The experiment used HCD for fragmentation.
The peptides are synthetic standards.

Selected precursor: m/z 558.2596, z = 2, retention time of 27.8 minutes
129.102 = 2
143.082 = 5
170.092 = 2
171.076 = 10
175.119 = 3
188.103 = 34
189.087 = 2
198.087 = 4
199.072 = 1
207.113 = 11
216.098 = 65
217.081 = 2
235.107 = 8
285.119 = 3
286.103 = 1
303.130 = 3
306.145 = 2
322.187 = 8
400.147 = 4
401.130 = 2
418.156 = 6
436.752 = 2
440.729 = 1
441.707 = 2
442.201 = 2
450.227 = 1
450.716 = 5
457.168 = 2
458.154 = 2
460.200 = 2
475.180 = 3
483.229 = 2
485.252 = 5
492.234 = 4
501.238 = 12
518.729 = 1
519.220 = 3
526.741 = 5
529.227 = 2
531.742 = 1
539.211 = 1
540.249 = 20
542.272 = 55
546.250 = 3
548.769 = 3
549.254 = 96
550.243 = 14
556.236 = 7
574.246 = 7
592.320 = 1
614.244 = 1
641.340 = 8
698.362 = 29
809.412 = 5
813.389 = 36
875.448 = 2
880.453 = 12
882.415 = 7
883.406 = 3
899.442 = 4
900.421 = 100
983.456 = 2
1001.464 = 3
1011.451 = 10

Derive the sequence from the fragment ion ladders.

Taking the precursor at m/z 558.2596 with its charge of 2+, we get a neutral mass of 1114.505 Da.

With water plus a proton (19.018) as the starting point, the y ladder from the C-terminus reads:
y1 175.119: +156.101 = R
y2 322.187: +147.068 = F
y3 485.252: +163.065 = Y
y4 542.272: +57.020 = G
y5 641.340: +99.068 = V
y6 698.362: +57.022 = G
y7 813.389: +115.027 = D
y8 900.421: +87.032 = S
y9 1001.464: +101.043 = T
Remaining mass between the last y ion and MH+: 114.05 = N

b series, N-terminal residue first, counted from a proton (1.007):
b2 216.098: +215.091 = perhaps N + T, or Q + S (order unknown)
b3 303.130: +87.032 = S
b4 418.156: +115.026 = D
b5 475.180: +57.024 = G
b6 574.246: +99.066 = V

The matching peptide is NTSDGVGYFR; 1114.504 Da is its calculated mass.

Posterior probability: 0.99
Annotation: {"int TS-H2O": 171.076, "y_1": 175.119, "a_2": 188.103, "int TS": 189.087, "b_2-H2O": 198.087, "b_2-NH3": 199.072, "b_2": 216.098, "b_3-H2O": 285.119, "b_3-NH3": 286.103, "b_3": 303.130, "y_2": 322.187, "b_4-H2O": 400.147, "b_4-NH3": 401.130, "b_4": 418.156, "y_8-H2O++": 441.707, "y_8-NH3++": 442.201, "y_8++": 450.716, "b_5-H2O": 457.168, "b_5-NH3": 458.154, "b_5": 475.180, "y_3": 485.252, "y_9-H2O++": 492.234, "y_9++": 501.238, "y_4": 542.272, "a_6": 546.250, "parent-H2O++": 549.254, "b_6-H2O": 556.236, "b_6": 574.246, "b_7-NH3": 614.244, "y_5": 641.340, "y_6": 698.362, "y_7": 813.389, "y_8-H2O": 882.415, "y_8": 900.421, "y_9-H2O": 983.456, "y_9": 1001.464}